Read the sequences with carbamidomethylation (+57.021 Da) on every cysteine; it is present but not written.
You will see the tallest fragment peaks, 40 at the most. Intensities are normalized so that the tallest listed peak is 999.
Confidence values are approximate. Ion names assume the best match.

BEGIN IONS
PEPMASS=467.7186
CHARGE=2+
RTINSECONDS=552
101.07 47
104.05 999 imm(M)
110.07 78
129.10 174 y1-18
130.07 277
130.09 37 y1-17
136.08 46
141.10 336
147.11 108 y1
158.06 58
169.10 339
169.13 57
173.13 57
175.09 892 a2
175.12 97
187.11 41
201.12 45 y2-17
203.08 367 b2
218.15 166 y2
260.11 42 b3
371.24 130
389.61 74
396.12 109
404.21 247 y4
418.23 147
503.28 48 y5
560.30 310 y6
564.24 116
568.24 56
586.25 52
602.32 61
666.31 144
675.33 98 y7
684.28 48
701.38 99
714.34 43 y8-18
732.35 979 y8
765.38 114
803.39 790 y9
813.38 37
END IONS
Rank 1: MAGDGVGEAK
Confidence in the match: 99%
PTMs: none | Molecular formula: C37H63N11O15S | Mass error: +0.1 ppm | Share of listed intensity explained: 67% | Bonds covered: 8 of 9 | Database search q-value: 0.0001

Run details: Protease for the digest: trypsin. Mass spectrometer: Orbitrap Exploris 480. Fragmentation method: HCD.